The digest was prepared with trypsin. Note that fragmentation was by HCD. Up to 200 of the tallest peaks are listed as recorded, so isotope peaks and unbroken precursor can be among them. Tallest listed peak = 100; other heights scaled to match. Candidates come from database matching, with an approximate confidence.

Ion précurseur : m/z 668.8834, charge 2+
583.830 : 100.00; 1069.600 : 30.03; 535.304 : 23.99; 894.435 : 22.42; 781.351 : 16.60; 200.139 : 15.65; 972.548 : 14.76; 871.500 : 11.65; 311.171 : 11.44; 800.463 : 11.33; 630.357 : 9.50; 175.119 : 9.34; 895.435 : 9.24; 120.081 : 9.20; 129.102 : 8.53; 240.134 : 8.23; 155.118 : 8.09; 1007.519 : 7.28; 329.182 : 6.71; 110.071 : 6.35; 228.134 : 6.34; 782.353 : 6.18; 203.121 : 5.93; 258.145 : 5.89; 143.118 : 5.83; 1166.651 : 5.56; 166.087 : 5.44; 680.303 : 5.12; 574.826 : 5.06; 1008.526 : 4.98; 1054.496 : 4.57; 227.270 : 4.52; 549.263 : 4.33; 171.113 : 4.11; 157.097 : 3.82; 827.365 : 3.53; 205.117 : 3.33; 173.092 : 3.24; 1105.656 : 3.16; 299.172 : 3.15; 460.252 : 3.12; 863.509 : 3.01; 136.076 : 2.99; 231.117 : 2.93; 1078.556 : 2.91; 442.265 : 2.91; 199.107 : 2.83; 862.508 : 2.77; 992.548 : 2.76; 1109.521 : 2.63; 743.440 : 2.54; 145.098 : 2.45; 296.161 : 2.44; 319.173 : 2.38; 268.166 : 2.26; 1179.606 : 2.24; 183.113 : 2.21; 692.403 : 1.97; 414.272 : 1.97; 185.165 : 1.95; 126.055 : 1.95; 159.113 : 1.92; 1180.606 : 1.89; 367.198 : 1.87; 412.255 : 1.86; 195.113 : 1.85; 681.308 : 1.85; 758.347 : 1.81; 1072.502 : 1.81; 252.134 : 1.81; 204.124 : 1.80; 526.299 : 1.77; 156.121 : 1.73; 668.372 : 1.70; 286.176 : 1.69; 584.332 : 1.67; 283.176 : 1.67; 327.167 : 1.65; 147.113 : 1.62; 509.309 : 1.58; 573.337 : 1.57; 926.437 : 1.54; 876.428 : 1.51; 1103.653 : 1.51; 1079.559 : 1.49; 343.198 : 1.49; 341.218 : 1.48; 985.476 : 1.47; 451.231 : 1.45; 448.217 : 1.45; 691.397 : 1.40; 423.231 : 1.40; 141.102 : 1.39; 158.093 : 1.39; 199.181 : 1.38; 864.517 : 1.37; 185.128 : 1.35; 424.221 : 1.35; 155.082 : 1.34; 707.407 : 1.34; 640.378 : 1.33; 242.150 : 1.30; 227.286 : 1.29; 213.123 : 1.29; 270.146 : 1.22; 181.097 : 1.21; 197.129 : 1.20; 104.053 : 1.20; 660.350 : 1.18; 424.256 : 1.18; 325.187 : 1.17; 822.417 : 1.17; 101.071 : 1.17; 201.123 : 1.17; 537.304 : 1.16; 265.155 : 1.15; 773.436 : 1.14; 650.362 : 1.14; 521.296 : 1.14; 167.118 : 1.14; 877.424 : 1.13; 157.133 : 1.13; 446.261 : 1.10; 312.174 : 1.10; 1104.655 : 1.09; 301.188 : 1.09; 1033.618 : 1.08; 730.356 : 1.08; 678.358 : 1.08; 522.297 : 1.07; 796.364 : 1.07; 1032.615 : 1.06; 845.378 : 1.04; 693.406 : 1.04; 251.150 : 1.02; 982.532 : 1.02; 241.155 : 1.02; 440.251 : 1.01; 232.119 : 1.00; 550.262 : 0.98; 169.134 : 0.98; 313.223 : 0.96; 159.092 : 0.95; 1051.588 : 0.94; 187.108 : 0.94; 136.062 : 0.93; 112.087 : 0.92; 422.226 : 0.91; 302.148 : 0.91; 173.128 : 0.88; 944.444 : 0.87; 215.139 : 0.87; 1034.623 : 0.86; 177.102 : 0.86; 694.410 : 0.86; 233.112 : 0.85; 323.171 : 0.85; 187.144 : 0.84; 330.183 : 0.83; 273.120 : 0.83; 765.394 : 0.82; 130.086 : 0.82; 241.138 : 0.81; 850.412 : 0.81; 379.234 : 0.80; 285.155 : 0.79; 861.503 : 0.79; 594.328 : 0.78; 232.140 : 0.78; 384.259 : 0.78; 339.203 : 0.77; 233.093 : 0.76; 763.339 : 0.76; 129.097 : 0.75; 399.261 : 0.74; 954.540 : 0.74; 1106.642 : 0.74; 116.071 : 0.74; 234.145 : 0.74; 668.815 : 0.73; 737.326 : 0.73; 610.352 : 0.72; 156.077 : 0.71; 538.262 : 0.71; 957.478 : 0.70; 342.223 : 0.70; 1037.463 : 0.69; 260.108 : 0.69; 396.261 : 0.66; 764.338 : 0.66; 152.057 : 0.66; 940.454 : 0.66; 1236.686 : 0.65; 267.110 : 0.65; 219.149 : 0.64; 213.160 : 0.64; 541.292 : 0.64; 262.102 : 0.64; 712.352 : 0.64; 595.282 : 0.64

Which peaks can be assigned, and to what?
112.087 immonium R-NH3, 143.118 a2, 145.098 TA-CO internal, 155.082 TA-H2O internal, 158.093 y1-NH3, 167.118 PP-CO internal, 171.113 b2, 173.092 TA internal, 175.119 y1, 181.097 PT-H2O internal, 195.113 PP internal, 199.107 PT internal, 228.134 GLG internal, 242.150 AGL internal, 252.134 PTA-H2O internal, 268.166 b3, 270.146 PTA internal, 273.120 y2-NH3, 296.161 PPT internal, 299.172 AGLG internal, 327.167 PTAG internal, 341.218 GLGI internal, 342.223 GLGI internal isotope, 343.198 TAGL internal, 367.198 PPTA internal, 424.221 PPTAG internal, 440.251 PTAGL internal, 460.252 y4, 509.309 a6, 526.299 y11-H2O 2+, 535.304 y11 2+, 537.304 b6, 573.337 y5, 574.826 y12-H2O 2+, 583.830 y12 2+, 584.332 y12 2+ isotope, 594.328 b7, 630.357 y6, 640.378 y13 2+, 707.407 b8, 743.440 y7, 800.463 y8, 871.500 y9, 954.540 y10-H2O, 972.548 y10, 1051.588 y11-H2O, 1069.600 y11, 1166.651 y12

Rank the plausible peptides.
1. GLPPTAGLGIGIDR, confident

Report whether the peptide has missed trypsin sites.
Missed sites: 0.

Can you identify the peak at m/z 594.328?
m/z 594.328 represents b7, namely the first 7 residues (GLPPTAG), charge 1+.

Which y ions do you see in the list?
y1, y4, y5, y6, y7, y8, y9, y10, y11, y12 and y13.

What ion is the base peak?
What appears at m/z 583.830 is y12 2+, namely the last 12 residues (PPTAGLGIGIDR), charge 2+.